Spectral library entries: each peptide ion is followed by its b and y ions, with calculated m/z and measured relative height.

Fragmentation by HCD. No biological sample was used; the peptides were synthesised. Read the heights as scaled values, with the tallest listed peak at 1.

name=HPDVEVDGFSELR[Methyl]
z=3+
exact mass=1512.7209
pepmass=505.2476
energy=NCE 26
# peak_mz, RelativeIntensity, assignment
189.1346, 0.080, y1
235.1190, 0.080, b2
259.6503, 0.040, y4 2+
302.2187, 0.240, y2
339.1663, 0.030, b6 2+
396.6798, 0.030, b7 2+
425.1905, 0.030, b8 2+
431.2613, 0.210, y3
449.2143, 0.130, b4
518.2933, 1.000, y4
578.2569, 0.560, b5
665.3617, 0.150, y5
677.3253, 0.270, b6
722.3832, 0.280, y6
792.3522, 0.090, b7
837.4101, 0.260, y7
849.3737, 0.350, b8

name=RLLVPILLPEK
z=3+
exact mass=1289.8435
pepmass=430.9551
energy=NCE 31
# peak_mz, RelativeIntensity, assignment
147.1128, 0.150, y1
270.1924, 0.060, b2
276.1554, 0.060, y2
290.2025, 0.040, b5 2+
373.2082, 0.830, y3
383.2765, 0.410, b3
405.2602, 0.110, y7 2+
482.3449, 1.000, b4
486.2922, 0.150, y4
599.3763, 0.230, y5
692.4818, 0.170, b6
712.4603, 0.100, y6
805.5658, 0.060, b7
809.5131, 0.080, y7

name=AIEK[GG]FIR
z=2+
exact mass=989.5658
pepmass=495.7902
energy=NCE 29
# peak_mz, RelativeIntensity, assignment
175.1190, 0.140, y1
185.1284, 0.200, b2
288.2030, 0.080, y2
314.1711, 0.010, b3
403.7296, 0.070, y5 2+
435.2714, 0.180, y3
460.2716, 0.100, y6 2+
556.3090, 0.020, b4
677.4093, 0.270, y4
703.3774, 0.020, b5
806.4519, 1.000, y5
816.4614, 0.020, b6
919.5359, 0.030, y6

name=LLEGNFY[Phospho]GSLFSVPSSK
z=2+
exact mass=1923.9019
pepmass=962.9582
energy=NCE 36
# peak_mz, RelativeIntensity, assignment
147.1128, 0.050, y1
227.1754, 0.130, b2
234.1448, 0.150, y2
321.1768, 0.120, y3
356.2180, 0.020, b3
418.2296, 1.000, y4
517.2980, 0.080, y5
527.2824, 0.010, b5
604.3301, 0.100, y6
751.3985, 0.080, y7
864.4825, 0.030, y8
951.5146, 0.020, y9
1008.5360, 0.090, y10
1251.5657, 0.030, y11
1398.6342, 0.010, y12

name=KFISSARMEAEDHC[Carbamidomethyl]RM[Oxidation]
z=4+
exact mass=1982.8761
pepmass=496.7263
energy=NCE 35
# peak_mz, RelativeIntensity, assignment
166.0532, 0.356, y1
276.1707, 0.133, b2
310.1256, 0.422, y4 2+
322.1544, 0.067, y2
367.6391, 0.289, y5 2+
389.2547, 0.044, b3
467.6789, 0.089, y7 2+
482.1850, 0.356, y3
503.5395, 0.044, y12 3+
525.7737, 0.044, b9 2+
532.5502, 0.333, y13 3+
561.2922, 0.044, b10 2+
570.2449, 0.711, y14 3+
597.7205, 0.022, y9 2+
619.2676, 0.578, y15 3+
625.8135, 0.044, b11 2+
683.3270, 0.089, b12 2+
711.2896, 0.022, y11 2+
734.2709, 0.044, y5
754.8056, 0.156, y12 2+
798.3216, 1.000, y13 2+
854.8636, 0.156, y14 2+

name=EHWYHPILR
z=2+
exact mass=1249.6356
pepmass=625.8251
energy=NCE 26
# peak_mz, RelativeIntensity, assignment
175.1190, 0.110, y1
267.1088, 0.750, b2
288.2030, 0.030, y2
401.2871, 0.020, y3
453.1881, 0.400, b3
482.2272, 0.060, b7 2+
492.7743, 0.170, y7 2+
498.3398, 0.610, y4
561.3038, 0.330, y8 2+
616.2514, 0.090, b4
635.3987, 0.560, y5
753.3104, 0.140, b5
798.4621, 0.630, y6
963.4471, 0.020, b7
984.5414, 1.000, y7
1076.5312, 0.030, b8

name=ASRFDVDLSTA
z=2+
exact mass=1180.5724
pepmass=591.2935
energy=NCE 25
# peak_mz, RelativeIntensity, assignment
191.1026, 1.000, y2
278.1347, 0.259, y3
315.1775, 0.034, b3
391.2187, 0.017, y4
396.1878, 0.155, b7 2+
452.7298, 0.293, b8 2+
496.2458, 0.172, b9 2+
506.2457, 0.034, y5
546.7697, 0.052, b10 2+
577.2729, 0.086, b5
676.3413, 0.172, b6
720.3410, 0.034, y7
791.3682, 0.569, b7
904.4523, 0.896, b8
991.4843, 0.689, b9
1092.5320, 0.017, b10

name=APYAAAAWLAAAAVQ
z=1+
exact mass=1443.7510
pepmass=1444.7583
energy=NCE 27
# peak_mz, RelativeIntensity, assignment
332.1605, 0.050, b3
403.1976, 0.130, b4
474.2347, 0.230, b5
545.2719, 0.410, b6
616.3090, 0.530, b7
802.3882, 0.640, b8
829.4567, 0.140, y8
915.4723, 0.930, b9
986.5094, 1.000, b10
1057.5465, 0.930, b11
1128.5836, 0.990, b12
1199.6207, 0.710, b13
1298.6892, 0.340, b14

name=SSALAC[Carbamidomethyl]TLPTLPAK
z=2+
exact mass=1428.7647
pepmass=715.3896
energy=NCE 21
# peak_mz, RelativeIntensity, assignment
147.1128, 0.050, y1
175.0713, 0.030, b2
218.1499, 0.020, y2
246.1084, 0.310, b3
315.2027, 0.890, y3
359.1925, 0.320, b4
428.2867, 0.060, y4
430.2296, 0.390, b5
500.7784, 0.070, y9 2+
529.3344, 0.040, y5
536.2970, 0.060, y10 2+
590.2603, 0.130, b6
592.8390, 0.210, y11 2+
626.3872, 1.000, y6
628.3575, 0.160, y12 2+
671.8736, 0.010, y13 2+
691.3079, 0.110, b7
739.4713, 0.260, y7
804.3920, 0.280, b8
840.5189, 0.450, y8
901.4448, 0.020, b9
1000.5496, 0.970, y9
1002.4924, 0.030, b10
1071.5867, 0.910, y10
1115.5765, 0.300, b11
1184.6708, 0.100, y11
1212.6293, 0.020, b12
1255.7079, 0.020, y12
1283.6664, 0.020, b13

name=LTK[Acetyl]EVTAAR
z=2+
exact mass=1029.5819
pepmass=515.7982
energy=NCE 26
# peak_mz, RelativeIntensity, assignment
175.1190, 0.070, y1
215.1390, 0.280, b2
246.1561, 0.070, y2
317.1932, 0.130, y3
385.2445, 0.110, b3
408.7323, 0.950, y7 2+
418.2408, 0.420, y4
459.2562, 0.890, y8 2+
514.2872, 0.140, b4
517.3093, 0.580, y5
613.3555, 0.050, b5
646.3519, 1.000, y6
816.4574, 0.920, y7
917.5051, 0.200, y8